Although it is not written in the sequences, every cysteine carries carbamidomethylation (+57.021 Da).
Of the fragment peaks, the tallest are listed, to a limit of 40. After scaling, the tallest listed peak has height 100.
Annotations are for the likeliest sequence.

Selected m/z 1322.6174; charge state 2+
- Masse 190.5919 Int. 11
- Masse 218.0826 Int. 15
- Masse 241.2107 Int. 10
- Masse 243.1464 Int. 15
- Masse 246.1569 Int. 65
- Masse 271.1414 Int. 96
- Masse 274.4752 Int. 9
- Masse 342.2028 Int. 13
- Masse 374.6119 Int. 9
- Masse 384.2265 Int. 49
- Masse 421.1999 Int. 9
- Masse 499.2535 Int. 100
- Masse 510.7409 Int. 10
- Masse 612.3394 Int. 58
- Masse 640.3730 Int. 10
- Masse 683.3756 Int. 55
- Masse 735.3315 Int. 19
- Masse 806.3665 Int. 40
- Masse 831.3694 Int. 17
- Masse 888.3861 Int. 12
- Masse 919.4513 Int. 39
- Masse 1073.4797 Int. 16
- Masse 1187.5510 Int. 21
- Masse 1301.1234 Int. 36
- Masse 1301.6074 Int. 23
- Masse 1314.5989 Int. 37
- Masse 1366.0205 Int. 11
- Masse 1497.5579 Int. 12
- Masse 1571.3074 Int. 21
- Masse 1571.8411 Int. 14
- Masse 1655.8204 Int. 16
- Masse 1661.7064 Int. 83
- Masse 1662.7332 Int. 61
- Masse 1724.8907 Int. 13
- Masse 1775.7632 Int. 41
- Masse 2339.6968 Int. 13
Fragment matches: {"a3": 243.1464, "y2": 246.1569, "b3": 271.1414, "internal-LDL": 342.2028, "b4": 384.2265, "b5": 499.2535, "b6": 612.3394, "b7": 683.3756, "y7": 735.3315, "y8": 806.3665, "y15(2+)": 831.3694, "y16(2+)": 888.3861, "y9": 919.4513, "y19(2+)": 1073.4797, "y11": 1187.5510, "y16": 1775.7632}
Hits:
  [+43.0058]-GAVLDLAWNPFDDHMIATGSEDAR - 90%
Modified residues: carbamylation on the N-terminus
Theoretical neutral mass: 2643.2024 Da
Error: +6.8 ppm
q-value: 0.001
Species: Nematostella vectensis
Precursor neutral mass: 2643.220 Da
Residues the ladder does not order: G1-V3, P10-D13, H14-M15, T18-D22, A23-R24

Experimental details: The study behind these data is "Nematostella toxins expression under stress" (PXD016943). Taxonomy: Nematostella vectensis. The sample: material: whole polyps (3 females pooled); strain: North Carolina population; treatment: control (20 °C, normal conditions). Proteolytic enzyme: trypsin. Instrument: Q Exactive (fragmentation by HCD).